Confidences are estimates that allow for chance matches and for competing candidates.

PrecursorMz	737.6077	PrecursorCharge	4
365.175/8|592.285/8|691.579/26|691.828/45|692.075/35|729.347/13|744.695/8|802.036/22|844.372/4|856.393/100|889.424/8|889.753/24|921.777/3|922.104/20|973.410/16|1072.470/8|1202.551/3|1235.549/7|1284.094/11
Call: ALPVYGDGQQIRDWLYVEDHC(+57.02)SGIR - strong, 90%
PTMs: carbamidomethylation on C21
Matched intensity: 95%
Organism: Pseudomonas putida
Precursor neutral mass: 2946.402 Da
Order not shown by the fragments: A1-L2, G6-D7, G8-L15, C21-R25
Interpreted peaks:
365.18	y6^2+
592.29	y5
691.58	y23^4+
691.83	y23^4+ iso1
692.08	y23^4+ iso2
729.35	y6
744.70	y18^3+
802.04	y20^3+
844.37	y7
856.39	y21^3+
889.42	y22^3+
889.75	y22^3+ iso1
921.78	y23^3+
973.41	y8
1072.47	y9
1202.55	y20^2+
1235.55	y10
1284.09	y21^2+

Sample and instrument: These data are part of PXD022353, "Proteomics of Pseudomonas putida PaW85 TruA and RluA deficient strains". The biological material was derived from Pseudomonas putida KT2440. Experimental condition: strain: PaW85 (KT2440 isogenic); material: whole cells; genotype: wild type; medium: M9 glucose + casamino acids; time: mid-log phase. The proteins underwent trypsin digestion. Acquisition instrument: LTQ Orbitrap XL.